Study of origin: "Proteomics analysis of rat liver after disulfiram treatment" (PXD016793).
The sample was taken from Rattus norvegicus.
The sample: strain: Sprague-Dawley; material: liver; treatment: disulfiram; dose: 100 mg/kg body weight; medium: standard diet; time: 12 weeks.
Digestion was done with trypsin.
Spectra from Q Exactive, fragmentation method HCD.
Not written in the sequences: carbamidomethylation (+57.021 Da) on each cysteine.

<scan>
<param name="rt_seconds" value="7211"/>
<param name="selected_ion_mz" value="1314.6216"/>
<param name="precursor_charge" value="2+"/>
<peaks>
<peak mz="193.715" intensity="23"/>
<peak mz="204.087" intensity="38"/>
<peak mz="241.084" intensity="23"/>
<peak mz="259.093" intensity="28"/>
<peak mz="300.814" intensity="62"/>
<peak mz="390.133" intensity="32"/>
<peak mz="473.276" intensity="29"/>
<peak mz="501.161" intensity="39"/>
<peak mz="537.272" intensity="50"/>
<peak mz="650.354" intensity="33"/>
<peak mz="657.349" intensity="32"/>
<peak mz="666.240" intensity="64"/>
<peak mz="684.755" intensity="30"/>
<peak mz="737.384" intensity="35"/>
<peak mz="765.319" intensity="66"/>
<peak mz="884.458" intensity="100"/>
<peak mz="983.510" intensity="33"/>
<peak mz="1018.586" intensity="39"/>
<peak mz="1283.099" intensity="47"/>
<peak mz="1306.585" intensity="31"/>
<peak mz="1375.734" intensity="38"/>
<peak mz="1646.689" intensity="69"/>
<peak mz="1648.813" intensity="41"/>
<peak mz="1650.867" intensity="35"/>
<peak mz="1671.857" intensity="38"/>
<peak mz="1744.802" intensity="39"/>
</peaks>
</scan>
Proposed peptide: EMEEFVQSSGEHGVVVFSLGSM[+15.9949]VK, highly likely
Modified residues: oxidation on M22
Molecular formula: C114H178N28O39S2
Theoretical neutral mass: 2627.2247 Da
Mass error: +1.5 ppm
Intensity explained: 60%
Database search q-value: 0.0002
Organism: Rattus norvegicus
Precursor neutral mass: 2627.229 Da
Fragment assignments:
241.08 internal-EE-H2O
259.09 internal-EE
390.13 b(3)
501.16 b(4)-H2O
537.27 y(5)
650.35 y(6)
666.24 b(5)
737.38 y(7)
765.32 b(6)
884.46 y(8)
983.51 y(9)
1018.59 y(10)-CH4SO
1375.73 y(13)
1648.81 y(16)
1744.80 b(16)